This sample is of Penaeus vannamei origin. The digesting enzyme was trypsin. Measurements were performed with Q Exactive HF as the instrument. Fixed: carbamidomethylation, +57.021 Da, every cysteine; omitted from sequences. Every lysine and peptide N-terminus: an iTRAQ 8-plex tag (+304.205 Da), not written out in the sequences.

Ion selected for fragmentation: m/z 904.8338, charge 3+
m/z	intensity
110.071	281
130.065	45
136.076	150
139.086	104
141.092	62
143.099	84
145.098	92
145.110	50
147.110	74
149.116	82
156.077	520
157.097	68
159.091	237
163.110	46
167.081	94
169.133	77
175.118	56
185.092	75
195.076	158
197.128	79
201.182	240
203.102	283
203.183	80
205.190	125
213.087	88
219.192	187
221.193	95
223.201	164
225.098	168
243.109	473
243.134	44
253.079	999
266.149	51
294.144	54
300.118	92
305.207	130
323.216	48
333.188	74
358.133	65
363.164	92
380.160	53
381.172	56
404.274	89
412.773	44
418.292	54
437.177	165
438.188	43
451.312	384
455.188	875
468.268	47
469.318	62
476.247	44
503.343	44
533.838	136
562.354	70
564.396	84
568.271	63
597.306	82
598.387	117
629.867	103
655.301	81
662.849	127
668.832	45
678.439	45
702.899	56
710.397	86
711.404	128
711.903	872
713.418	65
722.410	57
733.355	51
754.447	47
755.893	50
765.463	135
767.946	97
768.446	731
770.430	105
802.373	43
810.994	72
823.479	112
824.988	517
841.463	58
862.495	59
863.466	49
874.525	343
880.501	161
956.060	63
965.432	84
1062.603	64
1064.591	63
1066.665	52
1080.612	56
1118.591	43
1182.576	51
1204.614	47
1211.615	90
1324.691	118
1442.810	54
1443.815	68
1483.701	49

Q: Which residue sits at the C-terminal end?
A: The residue is histidine (H).

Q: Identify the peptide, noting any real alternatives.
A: SKLEGPSDLIVYFSLPDSH (confident, 99%)

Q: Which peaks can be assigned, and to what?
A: 110.07: imm. H | 136.08: imm. Y | 156.08: y1 | 157.10: PS-28 internal | 167.08: PS-18 internal | 185.09: PS internal | 213.09: PD internal | 225.10: y2-18 | 243.11: y2 | 243.13: LE internal | 300.12: PSD internal | 358.13: y3 | 412.77: b2^2+ | 437.18: y4-18 | 455.19: y4 | 469.32: b3^2+ | 533.84: b4^2+ | 562.35: b5^2+ | 568.27: y5 | 655.30: y6 | 702.90: b8-18^2+ | 711.90: b8^2+ | 768.45: b9^2+ | 802.37: y7 | 824.99: b10^2+ | 874.53: b11^2+ | 956.06: b12^2+ | 965.43: y8 | 1064.59: b14-17^2+ | 1066.67: b4

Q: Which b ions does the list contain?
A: b2, b3, b4, b5, b8, b9, b10, b11 and b12.

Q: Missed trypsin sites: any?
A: 1 missed: after K2.

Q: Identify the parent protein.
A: Basement membrane-specific heparan sulfate proteoglycan core protein (C7M84_024880, A0A3R7MHL2), residues 394 to 412.

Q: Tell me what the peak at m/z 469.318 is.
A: Peak m/z 469.318 -> b3^2+: the first 3 residues (SKL), charge 2+.